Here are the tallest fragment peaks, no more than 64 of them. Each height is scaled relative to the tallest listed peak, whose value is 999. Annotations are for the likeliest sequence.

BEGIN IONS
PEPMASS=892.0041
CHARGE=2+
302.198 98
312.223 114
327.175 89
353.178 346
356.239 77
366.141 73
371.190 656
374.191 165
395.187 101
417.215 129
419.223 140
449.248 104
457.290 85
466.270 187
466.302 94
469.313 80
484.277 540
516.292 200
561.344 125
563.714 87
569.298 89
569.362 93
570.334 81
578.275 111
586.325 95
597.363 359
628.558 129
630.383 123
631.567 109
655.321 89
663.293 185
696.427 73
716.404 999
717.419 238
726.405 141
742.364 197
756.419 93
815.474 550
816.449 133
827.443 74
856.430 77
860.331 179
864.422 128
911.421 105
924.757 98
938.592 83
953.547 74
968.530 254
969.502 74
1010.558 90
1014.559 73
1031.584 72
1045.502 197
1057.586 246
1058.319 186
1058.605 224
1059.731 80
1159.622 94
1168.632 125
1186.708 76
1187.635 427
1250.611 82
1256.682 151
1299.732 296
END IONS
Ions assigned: 716.40: y6, 371.19: b3, 815.47: y7, 484.28: b4, 597.36: b5, 353.18: b3-H2O, 1299.73: y11, 968.53: b8, 1057.59: y9, 516.29: y4, 466.27: b4-H2O, 726.41: b6, 417.22: y3, 1168.63: y10-H2O, 569.36: a5
Proposed sequence: EQLLLEELVSLVNQR
Probability correct: 0.99
Molecular formula: C78H135N21O26
Monoisotopic mass: 1781.9887 Da
Precursor mass error: +2.8 ppm
Explained intensity: 47%
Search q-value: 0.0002
Protein: EH domain-binding protein 1-like protein 1 (Ehbp1l1, Q99MS7)
Position in protein: 1657-1671
Observed mass: 1781.994 Da
Order not fixed by the main ion series: E1-L3, E7-L8, S10-L11, N13-R15

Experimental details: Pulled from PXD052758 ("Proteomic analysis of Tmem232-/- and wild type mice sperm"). Organism: Mus musculus. The study asks how loss of the transmembrane protein TMEM232 causes immotile, malformed sperm and male infertility in mice. Sperm from caudal epididymides of three Tmem232 knockout and three wild-type adult mice were compared by TMT-labelled quantitative proteomics. Sample details: material: sperm from caudal epididymis; time: 8 weeks old; multiplexed genotypes: Tmem232 knockout and wild type. The proteins had been digested by trypsin. Instrument for these spectra: timsTOF Pro. Note that fragments of known charge are reported as if singly charged.